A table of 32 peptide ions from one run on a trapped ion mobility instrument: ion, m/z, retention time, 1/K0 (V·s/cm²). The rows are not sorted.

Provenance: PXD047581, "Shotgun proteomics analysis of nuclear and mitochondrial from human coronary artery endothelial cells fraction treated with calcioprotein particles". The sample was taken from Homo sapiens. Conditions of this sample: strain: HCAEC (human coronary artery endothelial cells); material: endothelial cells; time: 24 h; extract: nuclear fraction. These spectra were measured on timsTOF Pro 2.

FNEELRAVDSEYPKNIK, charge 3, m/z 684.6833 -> 1/K0 0.946, RT 21.1 min
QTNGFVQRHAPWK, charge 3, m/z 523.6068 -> 1/K0 0.802, RT 24.4 min
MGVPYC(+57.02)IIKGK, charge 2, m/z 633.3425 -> 1/K0 0.978, RT 23.0 min
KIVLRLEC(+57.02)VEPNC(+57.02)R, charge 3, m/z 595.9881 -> 1/K0 0.886, RT 20.9 min
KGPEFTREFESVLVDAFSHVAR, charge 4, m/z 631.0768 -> 1/K0 0.882, RT 48.2 min
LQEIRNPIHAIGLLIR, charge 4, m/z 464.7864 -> 1/K0 0.837, RT 38.4 min
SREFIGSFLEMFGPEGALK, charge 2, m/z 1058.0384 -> 1/K0 1.213, RT 50.3 min
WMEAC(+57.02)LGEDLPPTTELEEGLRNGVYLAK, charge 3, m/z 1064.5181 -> 1/K0 1.174, RT 48.1 min
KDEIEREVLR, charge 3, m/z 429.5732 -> 1/K0 0.738, RT 11.4 min
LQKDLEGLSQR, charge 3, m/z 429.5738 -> 1/K0 0.775, RT 12.4 min
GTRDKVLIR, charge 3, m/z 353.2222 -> 1/K0 0.720, RT 7.6 min
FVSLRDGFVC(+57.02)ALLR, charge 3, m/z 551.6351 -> 1/K0 0.811, RT 43.4 min
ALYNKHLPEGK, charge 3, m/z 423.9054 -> 1/K0 0.781, RT 8.7 min
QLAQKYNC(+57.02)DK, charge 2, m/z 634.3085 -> 1/K0 0.925, RT 7.1 min
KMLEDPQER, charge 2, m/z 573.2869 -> 1/K0 0.903, RT 8.4 min
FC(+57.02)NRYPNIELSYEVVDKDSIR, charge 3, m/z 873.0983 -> 1/K0 1.066, RT 32.9 min
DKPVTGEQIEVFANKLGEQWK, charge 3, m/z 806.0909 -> 1/K0 1.063, RT 38.4 min
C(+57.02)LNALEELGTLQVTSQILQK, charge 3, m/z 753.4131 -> 1/K0 1.025, RT 50.0 min
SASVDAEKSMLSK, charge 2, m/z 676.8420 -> 1/K0 0.979, RT 12.5 min
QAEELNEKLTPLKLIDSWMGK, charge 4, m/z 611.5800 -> 1/K0 0.920, RT 46.7 min
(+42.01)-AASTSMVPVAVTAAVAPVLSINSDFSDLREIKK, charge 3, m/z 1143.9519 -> 1/K0 1.231, RT 52.4 min
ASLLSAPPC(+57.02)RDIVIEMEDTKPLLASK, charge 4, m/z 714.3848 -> 1/K0 0.941, RT 42.7 min
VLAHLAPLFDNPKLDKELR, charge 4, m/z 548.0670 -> 1/K0 0.856, RT 32.7 min
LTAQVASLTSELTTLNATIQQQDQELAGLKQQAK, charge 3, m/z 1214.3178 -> 1/K0 1.302, RT 50.1 min
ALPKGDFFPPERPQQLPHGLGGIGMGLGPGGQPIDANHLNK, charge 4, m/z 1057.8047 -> 1/K0 1.062, RT 39.0 min
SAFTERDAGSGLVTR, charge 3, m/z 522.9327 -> 1/K0 0.770, RT 15.5 min
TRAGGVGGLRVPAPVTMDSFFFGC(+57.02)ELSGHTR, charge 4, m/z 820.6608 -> 1/K0 1.103, RT 43.7 min
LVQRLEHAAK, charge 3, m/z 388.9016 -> 1/K0 0.706, RT 7.5 min
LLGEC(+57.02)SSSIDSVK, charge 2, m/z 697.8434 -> 1/K0 1.030, RT 20.2 min
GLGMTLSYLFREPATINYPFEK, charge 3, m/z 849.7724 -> 1/K0 0.955, RT 50.0 min
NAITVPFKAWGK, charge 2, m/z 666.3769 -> 1/K0 1.001, RT 29.6 min
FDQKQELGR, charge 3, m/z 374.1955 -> 1/K0 0.702, RT 8.4 min